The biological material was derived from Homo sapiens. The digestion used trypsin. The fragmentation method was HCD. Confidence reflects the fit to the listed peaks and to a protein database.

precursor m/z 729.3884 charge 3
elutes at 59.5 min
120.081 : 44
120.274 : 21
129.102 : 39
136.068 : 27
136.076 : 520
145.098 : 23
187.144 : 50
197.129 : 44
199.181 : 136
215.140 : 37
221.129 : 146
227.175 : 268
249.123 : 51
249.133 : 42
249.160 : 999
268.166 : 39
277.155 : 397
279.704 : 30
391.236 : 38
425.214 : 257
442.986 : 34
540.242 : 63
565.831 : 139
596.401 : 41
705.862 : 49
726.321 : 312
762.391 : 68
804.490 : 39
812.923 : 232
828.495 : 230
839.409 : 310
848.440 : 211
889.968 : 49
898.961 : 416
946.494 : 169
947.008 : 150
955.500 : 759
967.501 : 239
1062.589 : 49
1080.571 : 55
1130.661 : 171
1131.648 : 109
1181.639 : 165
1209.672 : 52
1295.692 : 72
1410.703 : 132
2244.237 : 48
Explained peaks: y3 +YSR at 425.21, y4 +D at 540.24, y5 +W at 726.32, y6 +L at 839.41, y7 +K at 967.50, y8 +L at 1080.57, y9 +T at 1181.64, y10 +N at 1295.69, y11 +D at 1410.70, y11^2+ at 705.86, y12^2+ +L at 762.39, y13^2+ +T at 812.92, y14^2+ +A at 848.44, y15^2+ +T at 898.96, y16^2+ +L at 955.50, b2 +YI at 277.16, y8-18 at 1062.59, y15-18^2+ at 889.97, y16-18^2+ at 946.49, y16-17^2+ at 947.01, a2 at 249.16, int LT-28 at 187.14, int LT-18 at 197.13, int IL-28 at 199.18, int LT at 215.14, int IL at 227.18, immonium Y at 136.08
Sequence: YILTATLDNTLKLWDYSR
Probability correct: 0.99
PTMs: none
Precursor error: +0.7 ppm
Intensity explained: 82%
Bond coverage: 14 of 17
Source protein: WD repeat-containing protein 5B (WDR5B, Q86VZ2)
Order not fixed by the main ion series: Y1-I2, Y16-R18